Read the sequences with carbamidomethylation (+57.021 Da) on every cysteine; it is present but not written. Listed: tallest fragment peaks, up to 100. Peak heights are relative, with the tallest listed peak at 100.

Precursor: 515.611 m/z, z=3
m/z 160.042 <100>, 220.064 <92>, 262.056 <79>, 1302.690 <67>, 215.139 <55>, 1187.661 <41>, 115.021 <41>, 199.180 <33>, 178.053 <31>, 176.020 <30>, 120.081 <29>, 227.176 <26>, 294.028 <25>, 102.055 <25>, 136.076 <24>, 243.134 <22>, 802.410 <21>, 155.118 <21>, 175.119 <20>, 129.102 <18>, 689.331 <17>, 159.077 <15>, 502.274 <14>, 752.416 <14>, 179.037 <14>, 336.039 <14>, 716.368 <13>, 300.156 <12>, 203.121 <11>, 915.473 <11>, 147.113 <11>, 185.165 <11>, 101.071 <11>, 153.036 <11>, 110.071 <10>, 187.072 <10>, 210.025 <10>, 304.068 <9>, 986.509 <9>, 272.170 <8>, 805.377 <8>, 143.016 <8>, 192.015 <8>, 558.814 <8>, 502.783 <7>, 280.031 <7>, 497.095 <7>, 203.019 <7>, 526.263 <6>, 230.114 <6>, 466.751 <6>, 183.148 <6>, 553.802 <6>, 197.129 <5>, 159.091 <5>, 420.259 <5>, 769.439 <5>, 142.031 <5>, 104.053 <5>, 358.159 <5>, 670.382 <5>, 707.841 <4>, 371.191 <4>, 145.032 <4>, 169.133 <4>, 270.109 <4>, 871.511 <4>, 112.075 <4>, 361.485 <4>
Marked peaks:
175.119  y1 +R
272.170  y2 +P
670.382  y5 +NQR
769.439  y6 +V
466.751  y7^2 +Y
502.274  y8^2 +A
558.814  y9^2 +L
1187.661  y10 +A
1302.690  y11 +D
716.368  y12^2 +E
243.134  b2 +LE
358.159  b3 +D
752.416  y6-17
915.473  y7-17
986.509  y8-17
215.139  a2
300.156  DAL internal
371.191  DALA internal
101.071  Imm-Q
102.055  Imm-E
136.076  Imm-Y
Call: LEDALAYVNQRPR
Probability correct: 0.99
Close rivals: none
Calculated mass: 1543.8107 Da; Residues whose order the peaks leave open: N9-R11

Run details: The proteins were cleaved with trypsin. Mass spectrometer used: Orbitrap Fusion. Where isotope peaks gave a fragment's charge, it was converted to its singly charged m/z.